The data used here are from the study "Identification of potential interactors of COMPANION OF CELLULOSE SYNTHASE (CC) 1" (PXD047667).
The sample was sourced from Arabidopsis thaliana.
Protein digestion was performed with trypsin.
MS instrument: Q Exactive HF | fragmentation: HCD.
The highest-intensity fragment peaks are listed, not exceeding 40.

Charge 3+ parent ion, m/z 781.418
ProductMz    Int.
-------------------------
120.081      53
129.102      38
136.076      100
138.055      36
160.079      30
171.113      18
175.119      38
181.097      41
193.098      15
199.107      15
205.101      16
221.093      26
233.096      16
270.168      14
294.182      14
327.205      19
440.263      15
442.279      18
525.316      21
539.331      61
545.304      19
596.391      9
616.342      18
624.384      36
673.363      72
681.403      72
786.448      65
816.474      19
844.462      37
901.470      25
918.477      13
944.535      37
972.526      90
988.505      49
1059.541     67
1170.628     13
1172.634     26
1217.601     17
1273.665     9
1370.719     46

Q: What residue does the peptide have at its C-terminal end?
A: Arginine (R)

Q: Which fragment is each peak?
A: 136.076 = immonium Y, 972.526 = b9, 681.403 = b7, 673.363 = y6, 1059.541 = y10, 786.448 = y7, 988.505 = y9, 1370.719 = y13, 181.097 = internal PT-H2O, 175.119 = y1, 944.535 = a9, 844.462 = b8, 624.384 = b6, 1172.634 = y11, 221.093 = internal GY, 901.470 = y8, 525.316 = b5, 545.304 = y4, 816.474 = a8, 616.342 = y5, 171.113 = internal AV, 199.107 = internal PT, 193.098 = internal GY-CO, 1170.628 = b11, 596.391 = a6, 1273.665 = y12

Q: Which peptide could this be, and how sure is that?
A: RIPSAVGYQPTLASDLGALQER
Estimated confidence: secure